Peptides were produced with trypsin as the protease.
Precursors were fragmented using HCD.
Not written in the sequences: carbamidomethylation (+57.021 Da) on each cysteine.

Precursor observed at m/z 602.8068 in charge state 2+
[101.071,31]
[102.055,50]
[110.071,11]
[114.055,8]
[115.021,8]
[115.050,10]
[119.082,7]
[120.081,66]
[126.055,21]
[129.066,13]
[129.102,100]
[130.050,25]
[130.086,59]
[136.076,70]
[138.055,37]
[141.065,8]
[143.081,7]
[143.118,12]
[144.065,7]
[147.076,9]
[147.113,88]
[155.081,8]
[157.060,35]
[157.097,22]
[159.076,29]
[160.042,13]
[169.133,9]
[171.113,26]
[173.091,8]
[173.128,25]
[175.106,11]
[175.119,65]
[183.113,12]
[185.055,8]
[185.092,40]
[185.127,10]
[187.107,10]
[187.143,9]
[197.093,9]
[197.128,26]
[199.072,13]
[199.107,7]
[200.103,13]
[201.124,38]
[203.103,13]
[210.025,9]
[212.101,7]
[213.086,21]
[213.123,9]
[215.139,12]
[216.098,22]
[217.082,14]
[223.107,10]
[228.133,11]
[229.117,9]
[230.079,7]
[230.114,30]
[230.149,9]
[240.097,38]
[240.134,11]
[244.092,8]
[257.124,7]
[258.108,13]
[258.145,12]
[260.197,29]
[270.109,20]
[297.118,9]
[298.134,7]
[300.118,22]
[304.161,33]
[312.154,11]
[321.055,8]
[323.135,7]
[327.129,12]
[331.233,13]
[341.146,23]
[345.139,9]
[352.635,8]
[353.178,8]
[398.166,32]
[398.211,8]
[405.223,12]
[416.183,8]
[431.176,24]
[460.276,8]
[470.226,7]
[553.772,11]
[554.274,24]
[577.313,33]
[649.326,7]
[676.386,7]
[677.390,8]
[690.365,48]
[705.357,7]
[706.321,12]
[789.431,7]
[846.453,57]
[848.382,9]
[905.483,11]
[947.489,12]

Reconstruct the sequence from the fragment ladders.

Since the precursor at m/z 602.8068 has charge 2+, its neutral mass is 1203.599 Da.

The y ladder begins at 19.018 (water plus a proton) and is read from the C-terminus:
y1 147.113: +128.095 = K
y2 260.197: +113.084 = L/I
y3 331.233: +71.036 = A
y4 460.276: +129.043 = E
y6 690.365: +230.089 = a gap (could be E + T, or M + V, in either order)
y7 789.431: +99.066 = V
y8 846.453: +57.022 = G
Remainder from the last y ion to MH+: 358.15 = an open gap

Start at 1.007 (a proton) and follow the b series from the N-terminus:
b1 157.060: +156.053 = N with the terminal +42.01
b2 258.108: +101.048 = T

Given the precursor mass, the b ion at 258.108 and the y ion at 846.453 break bonds that are 101.05 apart: T

Together the steps give (ac)-NTTGV[230.089]EALK, with each open stretch written as its mass. Leu and Ile weigh the same, so both are written L.

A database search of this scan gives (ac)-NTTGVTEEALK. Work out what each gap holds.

The gap of 230.089 is TE, calculated 230.090.
Whole peptide: calculated 1203.598 Da, measured 1203.599.

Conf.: 99%
Labelled peaks: [(147.113, "y1"), (260.197, "y2"), (331.233, "y3"), (460.276, "y4"), (690.365, "y6"), (789.431, "y7"), (846.453, "y8"), (157.060, "b1"), (258.108, "b2"), (129.102, "y1-H2O"), (130.086, "y1-NH3"), (240.097, "b2-H2O"), (341.146, "b3-H2O"), (398.166, "b4-H2O"), (129.066, "a1"), (230.114, "a2"), (240.134, "int TGV-H2O"), (258.145, "int TGV"), (431.176, "int TEEA"), (102.055, "Imm-E")]